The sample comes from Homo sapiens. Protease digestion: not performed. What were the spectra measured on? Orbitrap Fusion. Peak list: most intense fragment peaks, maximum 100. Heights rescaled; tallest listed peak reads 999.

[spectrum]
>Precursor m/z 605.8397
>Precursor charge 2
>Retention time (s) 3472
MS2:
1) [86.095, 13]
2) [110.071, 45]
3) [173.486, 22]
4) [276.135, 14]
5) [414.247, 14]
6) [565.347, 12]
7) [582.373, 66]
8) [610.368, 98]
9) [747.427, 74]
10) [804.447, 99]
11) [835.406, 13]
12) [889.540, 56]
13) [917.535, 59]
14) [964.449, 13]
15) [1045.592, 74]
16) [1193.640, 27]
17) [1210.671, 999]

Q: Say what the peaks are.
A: 414.247: b4; 610.368: b6; 747.427: b7; 804.447: b8; 917.535: b9; 1045.592: b10; 276.135: y2-H2O; 582.373: a6; 889.540: a9; 1210.671: parent; 86.095: imm. L/I; 110.071: imm. H

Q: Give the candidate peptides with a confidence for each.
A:
  RLSGPVHGLQF, 99%

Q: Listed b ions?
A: b4, b6, b7, b8, b9 and b10.

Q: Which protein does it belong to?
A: WD repeat-containing protein 46 (WDR46, O15213), residues 445 to 455.

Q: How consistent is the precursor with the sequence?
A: Theoretical m/z = 605.8382, thus error = +2.5 ppm.